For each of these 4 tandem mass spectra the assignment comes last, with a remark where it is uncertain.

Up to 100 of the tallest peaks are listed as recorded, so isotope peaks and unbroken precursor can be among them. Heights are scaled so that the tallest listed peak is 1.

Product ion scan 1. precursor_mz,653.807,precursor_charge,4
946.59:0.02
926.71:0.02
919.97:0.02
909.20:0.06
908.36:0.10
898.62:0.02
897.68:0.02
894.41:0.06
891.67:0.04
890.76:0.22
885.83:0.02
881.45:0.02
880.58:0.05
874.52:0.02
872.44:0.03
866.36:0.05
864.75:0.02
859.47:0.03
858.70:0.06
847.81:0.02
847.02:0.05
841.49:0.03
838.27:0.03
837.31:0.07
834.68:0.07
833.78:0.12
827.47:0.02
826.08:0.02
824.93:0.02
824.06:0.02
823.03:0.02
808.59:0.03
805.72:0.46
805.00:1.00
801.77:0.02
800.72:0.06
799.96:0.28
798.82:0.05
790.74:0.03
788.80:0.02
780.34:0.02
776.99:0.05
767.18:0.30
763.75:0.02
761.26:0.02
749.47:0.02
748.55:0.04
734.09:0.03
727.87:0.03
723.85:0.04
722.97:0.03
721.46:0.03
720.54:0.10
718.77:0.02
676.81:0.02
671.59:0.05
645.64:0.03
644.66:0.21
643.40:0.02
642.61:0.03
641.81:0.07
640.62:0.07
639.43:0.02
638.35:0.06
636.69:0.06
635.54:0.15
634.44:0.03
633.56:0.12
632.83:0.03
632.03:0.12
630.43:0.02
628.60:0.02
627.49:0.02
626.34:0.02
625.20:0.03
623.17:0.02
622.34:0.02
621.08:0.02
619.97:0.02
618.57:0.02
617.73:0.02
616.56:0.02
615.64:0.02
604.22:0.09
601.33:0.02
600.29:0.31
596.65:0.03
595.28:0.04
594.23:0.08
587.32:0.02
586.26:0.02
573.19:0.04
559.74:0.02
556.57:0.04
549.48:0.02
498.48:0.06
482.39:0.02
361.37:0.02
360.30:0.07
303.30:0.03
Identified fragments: none
ID: unidentified

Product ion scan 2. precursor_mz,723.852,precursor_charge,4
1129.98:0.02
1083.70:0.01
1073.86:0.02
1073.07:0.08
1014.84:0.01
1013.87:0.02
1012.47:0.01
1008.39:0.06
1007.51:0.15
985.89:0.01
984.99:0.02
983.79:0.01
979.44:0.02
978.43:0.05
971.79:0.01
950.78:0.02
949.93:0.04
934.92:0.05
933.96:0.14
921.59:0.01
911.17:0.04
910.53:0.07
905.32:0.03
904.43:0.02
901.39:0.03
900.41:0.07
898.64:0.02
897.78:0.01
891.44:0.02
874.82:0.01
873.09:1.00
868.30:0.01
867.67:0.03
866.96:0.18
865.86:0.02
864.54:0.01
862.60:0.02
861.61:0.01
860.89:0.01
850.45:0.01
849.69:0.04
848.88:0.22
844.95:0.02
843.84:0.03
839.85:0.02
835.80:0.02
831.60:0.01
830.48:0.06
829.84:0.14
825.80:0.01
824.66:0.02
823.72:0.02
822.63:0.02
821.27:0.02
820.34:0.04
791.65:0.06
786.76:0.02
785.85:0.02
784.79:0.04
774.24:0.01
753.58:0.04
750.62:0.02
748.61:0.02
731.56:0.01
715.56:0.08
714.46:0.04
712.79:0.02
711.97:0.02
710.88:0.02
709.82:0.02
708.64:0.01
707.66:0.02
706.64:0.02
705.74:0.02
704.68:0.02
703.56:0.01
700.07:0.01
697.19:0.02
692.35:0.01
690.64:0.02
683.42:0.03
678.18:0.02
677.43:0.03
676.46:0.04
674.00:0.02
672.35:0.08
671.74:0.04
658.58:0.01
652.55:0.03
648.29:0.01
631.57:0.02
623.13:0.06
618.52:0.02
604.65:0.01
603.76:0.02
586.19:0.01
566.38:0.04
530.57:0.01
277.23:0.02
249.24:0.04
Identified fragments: 820.34 = y15++, 848.88 = y16++ +G, 933.96 = y18++ +GI, 1007.51 = y19++ +F, 672.35 = y19+++, 1073.07 = y20++ +M, 873.09 = y24+++, 277.23 = b2 +YL, 866.96 = y24-H2O+++, 249.24 = a2
ID: YLEDNLMFGIGATIHEAGHGLYEQ(+0.98)GR (80%); YLEDNLMFGIGATIHEAGHGLYEQGR with an M+1 precursor (10%)

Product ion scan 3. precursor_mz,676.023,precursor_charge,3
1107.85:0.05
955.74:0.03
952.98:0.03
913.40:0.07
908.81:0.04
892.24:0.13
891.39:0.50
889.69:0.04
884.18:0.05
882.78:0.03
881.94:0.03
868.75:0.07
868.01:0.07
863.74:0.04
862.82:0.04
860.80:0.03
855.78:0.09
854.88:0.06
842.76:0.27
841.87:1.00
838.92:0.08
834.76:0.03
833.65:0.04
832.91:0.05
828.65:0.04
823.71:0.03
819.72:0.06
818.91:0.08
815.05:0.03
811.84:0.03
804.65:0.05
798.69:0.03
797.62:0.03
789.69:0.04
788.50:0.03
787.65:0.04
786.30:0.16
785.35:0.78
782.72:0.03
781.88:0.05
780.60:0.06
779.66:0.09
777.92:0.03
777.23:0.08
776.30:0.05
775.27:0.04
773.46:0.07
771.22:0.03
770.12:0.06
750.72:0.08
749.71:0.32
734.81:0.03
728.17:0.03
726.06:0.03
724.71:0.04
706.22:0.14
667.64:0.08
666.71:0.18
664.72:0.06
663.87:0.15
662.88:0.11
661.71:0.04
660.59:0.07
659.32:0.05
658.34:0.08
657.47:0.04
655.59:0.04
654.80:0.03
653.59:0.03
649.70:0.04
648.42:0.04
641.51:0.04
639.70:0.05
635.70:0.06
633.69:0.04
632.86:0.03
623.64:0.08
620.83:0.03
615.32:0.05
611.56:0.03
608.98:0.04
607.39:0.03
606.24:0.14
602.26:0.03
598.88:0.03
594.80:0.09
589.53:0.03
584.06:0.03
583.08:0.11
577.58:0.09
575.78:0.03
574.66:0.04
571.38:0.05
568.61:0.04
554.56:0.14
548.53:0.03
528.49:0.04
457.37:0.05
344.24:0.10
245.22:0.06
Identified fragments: 577.58 = y11++, 606.24 = y12++ +G, 706.22 = y14++ +SL, 749.71 = y15++ +S, 785.35 = y16++ +A, 841.87 = y17++ +I, 891.39 = y18++ +V, 245.22 = b2 +DE, 344.24 = b3 +V, 457.37 = b4 +I, 615.32 = b6 +AS
ID: DEVIASSLGGLDHATLEAVK with an M+1 precursor (95%)

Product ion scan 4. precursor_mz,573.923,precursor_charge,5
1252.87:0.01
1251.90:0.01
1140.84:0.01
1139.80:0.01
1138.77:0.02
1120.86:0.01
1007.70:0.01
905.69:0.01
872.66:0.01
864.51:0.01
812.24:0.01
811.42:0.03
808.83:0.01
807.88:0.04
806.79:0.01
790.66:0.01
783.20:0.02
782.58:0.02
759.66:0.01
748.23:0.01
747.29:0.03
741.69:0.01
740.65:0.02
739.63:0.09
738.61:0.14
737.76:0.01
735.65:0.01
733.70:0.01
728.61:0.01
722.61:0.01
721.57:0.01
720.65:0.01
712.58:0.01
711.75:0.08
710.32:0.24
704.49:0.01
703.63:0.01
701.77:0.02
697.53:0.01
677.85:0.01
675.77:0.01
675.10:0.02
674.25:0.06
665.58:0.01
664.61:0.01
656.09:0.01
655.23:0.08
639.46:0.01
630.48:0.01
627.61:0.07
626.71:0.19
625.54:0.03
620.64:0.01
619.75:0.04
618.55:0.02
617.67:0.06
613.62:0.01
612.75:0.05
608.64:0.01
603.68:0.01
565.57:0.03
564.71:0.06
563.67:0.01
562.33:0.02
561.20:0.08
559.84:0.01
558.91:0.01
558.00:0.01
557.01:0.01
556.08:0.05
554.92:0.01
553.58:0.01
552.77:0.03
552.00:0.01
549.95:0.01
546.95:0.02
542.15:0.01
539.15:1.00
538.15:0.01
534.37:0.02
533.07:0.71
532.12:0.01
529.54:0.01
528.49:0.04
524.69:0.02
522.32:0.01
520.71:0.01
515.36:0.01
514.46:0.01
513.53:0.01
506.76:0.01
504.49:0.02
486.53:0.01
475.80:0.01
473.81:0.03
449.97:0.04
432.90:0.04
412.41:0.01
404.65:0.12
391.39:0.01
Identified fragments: 432.90 = y8++, 539.15 = y16+++, 738.61 = b7, 1138.77 = b11, 626.71 = b12++ +L, 533.07 = y16-H2O+++ or y16-NH3+++, 1139.80 = b11 isotope
ID: ISHSSLLPDGMLPVAPSAVKPSGLVHVR with an M+1 precursor (70%)

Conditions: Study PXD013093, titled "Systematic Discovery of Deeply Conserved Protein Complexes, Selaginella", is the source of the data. The sample material stems from Selaginella moellendorffii. Proteins were proteolysed with trypsin. Recorded on Orbitrap Fusion Lumos. Fragments were measured at unit resolution, so match them within 0.5 m/z.